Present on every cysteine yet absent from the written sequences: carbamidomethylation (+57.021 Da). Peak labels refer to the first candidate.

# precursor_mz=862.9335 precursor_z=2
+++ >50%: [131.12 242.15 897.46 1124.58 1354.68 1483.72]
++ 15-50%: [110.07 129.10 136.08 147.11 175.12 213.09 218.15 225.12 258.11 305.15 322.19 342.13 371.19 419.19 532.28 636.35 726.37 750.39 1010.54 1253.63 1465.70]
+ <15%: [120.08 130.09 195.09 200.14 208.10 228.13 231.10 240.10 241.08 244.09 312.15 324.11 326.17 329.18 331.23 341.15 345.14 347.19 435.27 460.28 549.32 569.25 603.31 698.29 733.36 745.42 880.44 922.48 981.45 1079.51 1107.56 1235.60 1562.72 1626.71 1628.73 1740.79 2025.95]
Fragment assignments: y1+ +R 175.12 | y2+ +F 322.19 | y3+ +L 435.27 | y4+ +N 549.32 | y5+ +S 636.35 | y6+ +N 750.39 | y7+ +F 897.46 | y8+ +L 1010.54 | y9+ +N 1124.58 | y10+ +E 1253.63 | y11+ +T 1354.68 | y12+ +E 1483.72 | b2+ +LQ 242.15 | b3+ +E 371.19 | y6-NH3+ 733.36 | y7-NH3+ 880.44 | y9-NH3+ 1107.56 | y12-H2O+ 1465.70 | b2-NH3+ 225.12 | b6-NH3+ 698.29 | int(NL-CO) 200.14 | int(ET-H2O) 213.09 | int(NL) 228.13 | int(ET) 231.10 | int(QE-H2O) 240.10 | int(EN) 244.09 | int(QE) 258.11 | int(TEN) 345.14 | imm. F 120.08
Best match: LQETENLFNSNLFR (confident)
Molecular formula: C76H117N21O25 | Monoisotopic mass: 1723.8529 Da | Explained intensity: 61% | Backbone bonds with an ion: 12 of 13 | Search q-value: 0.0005 | Measured neutral mass: 1723.852 Da | Order not fixed by the main ion series: L1-Q2

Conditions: The study's record names Spodoptera frugiperda and Trichoplusia ni. Sample details: strain: Sf21; material: cells; extract: tryptic peptides, high pH reversed-phase prefractionated; method: MaxQuant Andromeda peak list, HCD FTMS. For digestion, trypsin was used. The software merged each recognised isotope cluster into one peak at charge 1.